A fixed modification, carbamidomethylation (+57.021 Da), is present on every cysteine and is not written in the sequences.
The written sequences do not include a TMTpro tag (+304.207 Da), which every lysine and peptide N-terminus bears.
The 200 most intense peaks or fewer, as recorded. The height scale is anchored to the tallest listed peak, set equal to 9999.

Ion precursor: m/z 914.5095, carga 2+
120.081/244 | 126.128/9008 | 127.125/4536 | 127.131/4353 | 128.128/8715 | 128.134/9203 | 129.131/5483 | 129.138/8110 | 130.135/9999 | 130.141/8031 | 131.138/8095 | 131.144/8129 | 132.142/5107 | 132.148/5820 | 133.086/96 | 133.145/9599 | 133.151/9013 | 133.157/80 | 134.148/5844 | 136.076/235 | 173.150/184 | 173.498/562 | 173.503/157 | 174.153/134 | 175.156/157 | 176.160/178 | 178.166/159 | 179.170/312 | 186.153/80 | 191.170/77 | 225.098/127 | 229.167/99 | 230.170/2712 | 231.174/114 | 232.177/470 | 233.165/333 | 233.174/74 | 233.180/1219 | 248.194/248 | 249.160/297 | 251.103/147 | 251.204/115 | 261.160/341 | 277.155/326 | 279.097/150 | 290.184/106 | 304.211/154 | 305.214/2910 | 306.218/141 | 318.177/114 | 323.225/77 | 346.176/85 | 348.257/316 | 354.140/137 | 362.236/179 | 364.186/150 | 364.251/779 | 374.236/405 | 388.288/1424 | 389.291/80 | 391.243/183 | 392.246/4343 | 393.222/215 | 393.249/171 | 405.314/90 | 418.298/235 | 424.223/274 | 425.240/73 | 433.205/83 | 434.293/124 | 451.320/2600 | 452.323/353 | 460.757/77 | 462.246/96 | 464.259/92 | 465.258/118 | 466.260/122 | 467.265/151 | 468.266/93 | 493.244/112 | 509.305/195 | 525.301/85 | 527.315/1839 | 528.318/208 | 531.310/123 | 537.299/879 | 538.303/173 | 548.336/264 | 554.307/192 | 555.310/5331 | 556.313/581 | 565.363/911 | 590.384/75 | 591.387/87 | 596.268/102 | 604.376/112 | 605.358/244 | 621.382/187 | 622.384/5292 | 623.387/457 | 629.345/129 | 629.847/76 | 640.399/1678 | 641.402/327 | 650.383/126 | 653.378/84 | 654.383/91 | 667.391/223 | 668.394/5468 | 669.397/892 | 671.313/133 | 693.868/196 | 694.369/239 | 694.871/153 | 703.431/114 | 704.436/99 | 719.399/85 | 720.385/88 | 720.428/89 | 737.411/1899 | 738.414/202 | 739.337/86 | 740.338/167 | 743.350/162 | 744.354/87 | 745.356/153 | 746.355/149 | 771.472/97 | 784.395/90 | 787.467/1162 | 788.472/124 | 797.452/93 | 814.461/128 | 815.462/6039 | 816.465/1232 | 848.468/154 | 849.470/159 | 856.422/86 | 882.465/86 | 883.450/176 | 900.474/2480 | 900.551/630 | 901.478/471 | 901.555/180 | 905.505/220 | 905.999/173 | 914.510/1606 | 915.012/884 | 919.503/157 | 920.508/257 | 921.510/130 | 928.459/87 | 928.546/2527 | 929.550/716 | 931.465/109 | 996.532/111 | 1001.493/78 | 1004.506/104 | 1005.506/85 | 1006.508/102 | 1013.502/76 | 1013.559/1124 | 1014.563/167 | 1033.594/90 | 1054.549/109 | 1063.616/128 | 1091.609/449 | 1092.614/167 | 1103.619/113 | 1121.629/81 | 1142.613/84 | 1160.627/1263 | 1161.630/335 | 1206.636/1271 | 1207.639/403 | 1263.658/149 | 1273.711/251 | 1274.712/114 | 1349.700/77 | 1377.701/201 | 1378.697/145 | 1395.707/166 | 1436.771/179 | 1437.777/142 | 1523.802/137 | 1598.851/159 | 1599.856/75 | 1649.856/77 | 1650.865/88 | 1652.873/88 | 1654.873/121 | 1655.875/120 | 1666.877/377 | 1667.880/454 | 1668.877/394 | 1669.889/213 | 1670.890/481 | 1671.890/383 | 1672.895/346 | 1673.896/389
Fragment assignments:
* 451.320 = y1
* 565.363 = y2
* 622.384 = y3
* 737.411 = y4
* 900.474 = y5
* 1013.559 = y6
* 1160.627 = y7
* 1273.711 = y8
* 1436.771 = y9
* 392.246 = b1
* 555.310 = b2
* 668.394 = b3
* 815.462 = b4
* 928.546 = b5
* 1091.609 = b6
* 1206.636 = b7
* 1263.658 = b8
* 1377.701 = b9
* 434.293 = y1-NH3
* 548.336 = y2-NH3
* 604.376 = y3-H2O
* 605.358 = y3-NH3
* 719.399 = y4-H2O
* 720.385 = y4-NH3
* 882.465 = y5-H2O
* 883.450 = y5-NH3
* 996.532 = y6-NH3
* 1142.613 = y7-H2O
* 537.299 = b2-H2O
* 650.383 = b3-H2O
* 797.452 = b4-H2O
* 364.251 = a1
* 527.315 = a2
* 640.399 = a3
* 787.467 = a4
* 900.551 = a5
* 1063.616 = a6
* 1349.700 = a9
* 905.505 = p-H2O++
* 914.510 = p++
* 233.165 = internal-IF-CO
* 249.160 = internal-YI-CO
* 251.103 = internal-YD-CO
* 261.160 = internal-IF
* 277.155 = internal-YI
* 279.097 = internal-YD
* 424.223 = internal-YIF
* 120.081 = Imm-F
* 136.076 = Imm-Y
* 305.214 = whole tag
* 126.128 = reporter ion
* 127.125 = reporter ion
* 127.131 = reporter ion
* 128.128 = reporter ion
* 128.134 = reporter ion
* 129.131 = reporter ion
* 129.138 = reporter ion
* 130.135 = reporter ion
* 130.141 = reporter ion
* 131.138 = reporter ion
* 131.144 = reporter ion
* 132.142 = reporter ion
* 132.148 = reporter ion
* 133.145 = reporter ion
* 133.151 = reporter ion
* 133.157 = reporter ion
* 134.148 = reporter ion
* 306.218 = whole tag iso1
* 393.249 = b1 iso1
* 452.323 = y1 iso1
* 528.318 = a2 iso1
* 538.303 = b2-H2O iso1
* 556.313 = b2 iso1
* 623.387 = y3 iso1
* 641.402 = a3 iso1
* 669.397 = b3 iso1
* 738.414 = y4 iso1
* 788.472 = a4 iso1
* 816.465 = b4 iso1
* 901.478 = y5 iso1
* 901.555 = a5 iso1
* 905.999 = p-H2O++ iso1
* 915.012 = p++ iso1
* 929.550 = b5 iso1
* 1014.563 = y6 iso1
* 1092.614 = b6 iso1
* 1161.630 = y7 iso1
* 1207.639 = b7 iso1
* 1274.712 = y8 iso1
* 1378.697 = b9 iso1
* 1437.777 = y9 iso1
Proposed sequence: SYIFIYDGNK [firm, 99%]
PTMs: only the fixed ones; Elemental formula: C74[13C]14H132N14[15N]4O23; Matched intensity: 89%; Bonds covered: 9 of 9; Taxon: Rattus norvegicus; Measured neutral mass: 1827.004 Da
Probable co-eluting peptide: ITAEEAISHEWISGNAASDK, 3+, precursor 913.15. Ions: b3 590.384, y3 653.378, b5 848.468, b6 919.503

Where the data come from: The sample derives from Rattus norvegicus. Sample details: material: whole brain. Proteolysis: trypsin. How were the spectra acquired? On Orbitrap Fusion, using HCD.